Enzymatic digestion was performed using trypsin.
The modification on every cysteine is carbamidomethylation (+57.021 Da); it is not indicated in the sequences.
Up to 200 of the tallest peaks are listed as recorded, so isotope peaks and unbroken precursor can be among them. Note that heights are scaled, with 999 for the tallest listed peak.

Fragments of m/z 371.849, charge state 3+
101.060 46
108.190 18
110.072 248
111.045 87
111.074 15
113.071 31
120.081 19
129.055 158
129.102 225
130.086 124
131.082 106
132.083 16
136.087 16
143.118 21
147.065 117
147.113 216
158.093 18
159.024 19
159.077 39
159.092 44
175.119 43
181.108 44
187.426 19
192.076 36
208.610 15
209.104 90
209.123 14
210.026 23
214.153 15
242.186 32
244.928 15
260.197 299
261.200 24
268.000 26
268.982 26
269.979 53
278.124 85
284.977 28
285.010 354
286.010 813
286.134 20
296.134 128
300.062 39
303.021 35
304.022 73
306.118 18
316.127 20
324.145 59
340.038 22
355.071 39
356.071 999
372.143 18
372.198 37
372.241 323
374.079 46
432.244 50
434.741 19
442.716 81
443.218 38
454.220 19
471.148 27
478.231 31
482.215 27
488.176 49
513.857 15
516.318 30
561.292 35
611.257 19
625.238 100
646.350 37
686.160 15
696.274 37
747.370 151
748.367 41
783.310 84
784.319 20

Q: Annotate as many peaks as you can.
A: 147.113 y1 | 260.197 y2 | 432.244 y4 | 561.292 y5 | 747.370 y6 | 442.716 y7++ | 478.231 y8++ | 159.077 b2 | 129.102 y1-H2O | 130.086 y1-NH3 | 242.186 y2-H2O | 131.082 a2 | 278.124 SAH-H2O internal | 296.134 SAH internal | 482.215 SAHW internal | 488.176 WEGD internal | 110.072 imm. H | 159.092 imm. W | 111.074 imm. H iso1 | 132.083 a2 iso1 | 261.200 y2 iso1 | 443.218 y7++ iso1 | 748.367 y6 iso1

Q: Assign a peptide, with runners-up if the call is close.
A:
  ASAHWEGDLK, 99%